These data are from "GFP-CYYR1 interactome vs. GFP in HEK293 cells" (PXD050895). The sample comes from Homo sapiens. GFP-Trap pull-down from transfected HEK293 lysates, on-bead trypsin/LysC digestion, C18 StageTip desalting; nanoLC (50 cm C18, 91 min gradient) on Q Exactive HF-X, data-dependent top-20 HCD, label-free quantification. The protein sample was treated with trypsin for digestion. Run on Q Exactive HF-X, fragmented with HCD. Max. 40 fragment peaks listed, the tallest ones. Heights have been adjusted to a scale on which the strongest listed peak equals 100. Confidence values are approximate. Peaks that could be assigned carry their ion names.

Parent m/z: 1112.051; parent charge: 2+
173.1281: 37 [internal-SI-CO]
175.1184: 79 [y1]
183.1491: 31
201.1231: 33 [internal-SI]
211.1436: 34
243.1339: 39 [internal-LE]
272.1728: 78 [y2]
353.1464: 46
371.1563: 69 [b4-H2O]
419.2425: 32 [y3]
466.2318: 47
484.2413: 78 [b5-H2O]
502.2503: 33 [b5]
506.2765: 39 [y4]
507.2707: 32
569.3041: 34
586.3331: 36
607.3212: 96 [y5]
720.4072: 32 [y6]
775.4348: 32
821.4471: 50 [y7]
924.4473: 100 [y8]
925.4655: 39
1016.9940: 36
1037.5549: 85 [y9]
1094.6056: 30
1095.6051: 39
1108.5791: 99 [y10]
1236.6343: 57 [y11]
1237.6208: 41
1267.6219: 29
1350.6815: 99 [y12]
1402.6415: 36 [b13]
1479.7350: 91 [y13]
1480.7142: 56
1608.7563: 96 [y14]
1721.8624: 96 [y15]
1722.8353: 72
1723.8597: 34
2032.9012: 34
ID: EATSILEENQALCTITSFPR
Assignment confidence: firm
PTMs: none; Elemental formula: C95H155N25O34S; Calculated monoisotopic mass: 2222.0889 Da; Explained intensity: 67%; Backbone bonds with an ion: 15 of 19; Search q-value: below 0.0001; Protein: Glutamate--cysteine ligase catalytic subunit (GCLC, P48506); Position in protein: 130-149; Measured neutral mass: 2222.087 Da; Order taken from the database: E1-I5